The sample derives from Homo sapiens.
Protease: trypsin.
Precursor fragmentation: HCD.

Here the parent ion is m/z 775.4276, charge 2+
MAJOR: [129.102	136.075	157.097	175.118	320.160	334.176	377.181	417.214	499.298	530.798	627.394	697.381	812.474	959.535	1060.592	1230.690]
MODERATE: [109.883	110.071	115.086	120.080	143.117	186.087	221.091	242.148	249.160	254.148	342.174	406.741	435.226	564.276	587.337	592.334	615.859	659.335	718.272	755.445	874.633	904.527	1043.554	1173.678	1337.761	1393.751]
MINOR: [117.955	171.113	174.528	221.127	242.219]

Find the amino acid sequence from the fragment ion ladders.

The neutral mass of the precursor (m/z 775.4276, 2+) is 1548.841 Da.

The y series is read from the C-terminus and starts from water plus a proton (19.018):
y1 175.118: +156.100 = R
y(n) 499.298: +324.180 = a stretch of undetermined residues
y(n) 627.394: +128.096 = K
y(n) 755.445: +128.051 = Q
y(n) 812.474: +57.029 = G
y(n) 959.535: +147.061 = F
y(n) 1060.592: +101.057 = T
y(n) 1173.678: +113.086 = L/I
y(n) 1230.690: +57.012 = G
y(n) 1393.751: +163.061 = Y
Last y ion to MH+: 156.10 = a mass that would fit R, or G + V

Stepping through the b ions from the N-terminus, beginning from a proton (1.007):
b(n) 157.097: +156.090 = a mass that would fit R, or G + V
b(n) 320.160: +163.063 = Y
b(n) 377.181: +57.021 = G

So far the sequence reads [156.090 Da]YGLTFGQK[324.180 Da]R, with masses in place of the unread parts. I and L are not distinguished.

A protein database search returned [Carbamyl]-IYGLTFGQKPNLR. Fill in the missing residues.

156.090: [Carbamyl]-I, 156.090 by calculation
324.180: PNL, 324.180 by calculation
The peptide's calculated mass is 1548.841 Da.

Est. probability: 0.99
Matched peaks:
136.075,Y immonium
377.181,b3
129.102,a1
812.474,y7
959.535,y8
1060.592,y9
499.298,y4
157.097,b1
320.160,b2
530.798,y9^2
175.118,y1
1230.690,y11
627.394,y5
697.381,y12^2
334.176,internal-YGL
435.226,internal-YGLT
587.337,y10^2
755.445,y6
221.091,internal-YG
1393.751,y12
1043.554,y9-NH3
143.117,internal-GL-CO
120.080,F immonium
1173.678,y10
615.859,y11^2
186.087,internal-GQ
406.741,y7^2
171.113,internal-GL